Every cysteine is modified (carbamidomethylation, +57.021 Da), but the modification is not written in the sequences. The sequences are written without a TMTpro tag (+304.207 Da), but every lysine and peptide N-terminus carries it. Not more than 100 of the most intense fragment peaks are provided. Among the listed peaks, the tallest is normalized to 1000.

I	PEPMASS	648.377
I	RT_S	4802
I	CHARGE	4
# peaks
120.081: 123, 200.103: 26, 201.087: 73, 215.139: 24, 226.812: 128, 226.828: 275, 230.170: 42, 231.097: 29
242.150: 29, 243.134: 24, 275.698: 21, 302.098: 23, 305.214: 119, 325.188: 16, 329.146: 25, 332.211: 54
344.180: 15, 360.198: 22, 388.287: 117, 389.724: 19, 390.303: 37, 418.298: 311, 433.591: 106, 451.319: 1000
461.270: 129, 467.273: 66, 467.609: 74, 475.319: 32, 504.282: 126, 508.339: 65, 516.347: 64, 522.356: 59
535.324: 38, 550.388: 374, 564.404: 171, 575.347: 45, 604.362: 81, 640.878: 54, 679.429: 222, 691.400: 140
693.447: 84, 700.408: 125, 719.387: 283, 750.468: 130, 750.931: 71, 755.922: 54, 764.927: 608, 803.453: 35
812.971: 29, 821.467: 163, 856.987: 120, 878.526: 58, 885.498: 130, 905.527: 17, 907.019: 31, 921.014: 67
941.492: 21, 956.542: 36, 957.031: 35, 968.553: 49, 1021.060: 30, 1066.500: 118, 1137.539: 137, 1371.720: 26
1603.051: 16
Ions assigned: 451.319 [y1]; 550.388 [y2]; 275.698 [y2^2]; 679.429 [y3]; 750.468 [y4]; 878.526 [y6]; 418.298 [b1]; 475.319 [b2]; 604.362 [b3]; 719.387 [b4]; 700.408 [b7^2]; 764.927 [b8^2]; 821.467 [b9^2]; 856.987 [b10^2]; 885.498 [b11^2]; 921.014 [b12^2]; 956.542 [b13^2]; 1021.060 [b14^2]; 640.878 [b6-H2O^2]; 691.400 [b7-H2O^2]; 755.922 [b8-H2O^2]; 390.303 [a1]; 200.103 [int. AGA]; 201.087 [int. AE]; 215.139 [int. EL-CO]; 231.097 [int. TE]; 242.150 [int. LAG]; 243.134 [int. EL]; 302.098 [int. GED]; 329.146 [int. GAAE]; 344.180 [int. TEL]; 120.081 [immonium F]; 305.214 [whole tag]
Best candidate: IGEDFKTELAGAAEVK
Estimated probability: 99%
Modifications: only the fixed ones
Formula: C98[13C]21H195N21[15N]6O35
Monoisotopic mass: 2589.4836 Da
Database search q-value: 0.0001
Protein match: Adenylate cyclase (cyaA, Q6MNW4)
Residues: 549-564
Measured neutral mass: 2589.479 Da
Stretches of unproven order: F5-T7

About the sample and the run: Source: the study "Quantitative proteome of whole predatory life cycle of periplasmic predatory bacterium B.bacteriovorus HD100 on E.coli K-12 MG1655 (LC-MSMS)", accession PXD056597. Taxon: Bdellovibrio bacteriovorus HD100. Experimental condition: strain: HD100 and K-12 MG1655; material: cell pellet; genotype: wild type; medium: Ca/HEPES buffer. The protein sample was treated with trypsin for digestion. Instrument of acquisition: Orbitrap Fusion Lumos.